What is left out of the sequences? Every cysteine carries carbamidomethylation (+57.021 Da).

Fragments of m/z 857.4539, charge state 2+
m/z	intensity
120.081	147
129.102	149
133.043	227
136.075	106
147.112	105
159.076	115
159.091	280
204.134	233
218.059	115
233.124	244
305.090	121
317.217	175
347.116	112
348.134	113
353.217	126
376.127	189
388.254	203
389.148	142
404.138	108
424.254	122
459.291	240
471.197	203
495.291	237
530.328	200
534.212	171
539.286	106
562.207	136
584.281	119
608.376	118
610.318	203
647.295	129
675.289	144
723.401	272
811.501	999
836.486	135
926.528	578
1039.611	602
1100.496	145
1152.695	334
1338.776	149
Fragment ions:
- 129.10: y1-H2O+
- 133.04: C(cam) immonium
- 147.11: y1+
- 159.08: b2+
- 159.09: W immonium
- 204.13: y2+
- 218.06: internal GC
- 305.09: internal SGC
- 317.22: y3+
- 347.12: internal CW
- 348.13: a4+
- 353.22: internal PALA
- 376.13: b4+
- 388.25: y4+
- 404.14: internal GCW
- 424.25: internal PALAA
- 459.29: y5+
- 495.29: internal PALAAA
- 530.33: y6+
- 534.21: a5+
- 562.21: b5+
- 647.30: a6+
- 675.29: b6+
- 811.50: y9+
- 926.53: y10+
- 1039.61: y11+
- 1152.70: y12+
- 1338.78: y13+
Best match: ASGCWLLDPALAAALGK (0.99)
Elemental formula: C77H124N20O22S | Monoisotopic mass: 1712.8920 Da | Error: +0.7 ppm | From protein: von Willebrand factor A domain-containing protein 5A-like (LOC115566878, A0A671W736) | Protein positions: 663-679 | Taxon: Sparus aurata | Neutral mass: 1712.893 Da

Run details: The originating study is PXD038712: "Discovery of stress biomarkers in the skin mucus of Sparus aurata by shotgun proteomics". The sample was sourced from Sparus aurata. Recorded for this sample: material: skin mucus; treatment: hypoxia. The digesting enzyme was trypsin. The measurements were made on Q Exactive.